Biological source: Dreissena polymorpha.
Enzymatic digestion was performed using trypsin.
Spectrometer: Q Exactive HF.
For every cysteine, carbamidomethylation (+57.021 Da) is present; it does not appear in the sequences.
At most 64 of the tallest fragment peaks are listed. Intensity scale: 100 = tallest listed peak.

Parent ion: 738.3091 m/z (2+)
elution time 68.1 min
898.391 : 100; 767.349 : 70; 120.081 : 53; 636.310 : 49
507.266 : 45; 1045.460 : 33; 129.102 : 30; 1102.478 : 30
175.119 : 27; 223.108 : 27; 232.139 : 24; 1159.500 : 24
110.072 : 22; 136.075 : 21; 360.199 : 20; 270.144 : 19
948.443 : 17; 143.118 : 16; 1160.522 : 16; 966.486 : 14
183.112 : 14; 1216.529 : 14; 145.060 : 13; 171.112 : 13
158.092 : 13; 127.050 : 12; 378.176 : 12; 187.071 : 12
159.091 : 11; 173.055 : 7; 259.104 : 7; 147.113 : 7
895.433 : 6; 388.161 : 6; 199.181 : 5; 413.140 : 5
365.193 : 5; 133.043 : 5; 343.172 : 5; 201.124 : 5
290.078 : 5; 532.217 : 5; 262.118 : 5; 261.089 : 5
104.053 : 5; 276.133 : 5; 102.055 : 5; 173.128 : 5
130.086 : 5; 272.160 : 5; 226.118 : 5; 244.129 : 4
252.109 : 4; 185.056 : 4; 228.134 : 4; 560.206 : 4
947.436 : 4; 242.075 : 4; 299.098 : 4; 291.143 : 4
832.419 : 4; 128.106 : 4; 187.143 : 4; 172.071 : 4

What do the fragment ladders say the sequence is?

Neutral mass 1474.604 Da (precursor m/z 738.3091, 2+).

Take water plus a proton (19.018) as the start and read the y series from the C-terminus:
y1 175.119: +156.101 = R
y2 232.139: +57.020 = G
y3 360.199: +128.060 = Q
y4 507.266: +147.067 = F
y5 636.310: +129.044 = E
y6 767.349: +131.039 = M
y7 898.391: +131.042 = M
y8 1045.460: +147.069 = F
y9 1102.478: +57.018 = G
y10 1159.500: +57.022 = G
y11 1216.529: +57.029 = G
Step from the final y ion to the whole peptide (MH+): 259.08 = a gap consistent with C(+57.02) + V, or M + Q

These singly charged ions give only part of the sequence: {259.08}GGGFMMEFQGR.

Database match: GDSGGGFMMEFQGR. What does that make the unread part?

GDS weighs 259.080, for the gap of 259.08.
Whole peptide: calculated 1474.597 Da, measured 1474.604.

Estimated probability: 99%
Fragment matches:
  898.39 y7
  767.35 y6
  120.08 imm. F
  636.31 y5
  507.27 y4
  1045.46 y8
  1102.48 y9
  175.12 y1
  232.14 y2
  1159.50 y10
  360.20 y3
  1216.53 y11
  145.06 a2
  158.09 y1-NH3
  173.06 b2
  259.10 SGGG internal
  413.14 b6-H2O
  343.17 y3-NH3
  262.12 GGF internal
  261.09 ME internal
  104.05 imm. M
  276.13 FQ internal
  102.06 imm. E
  560.21 b7-H2O
  242.08 b3-H2O
  299.10 b4-H2O
  172.07 GGG internal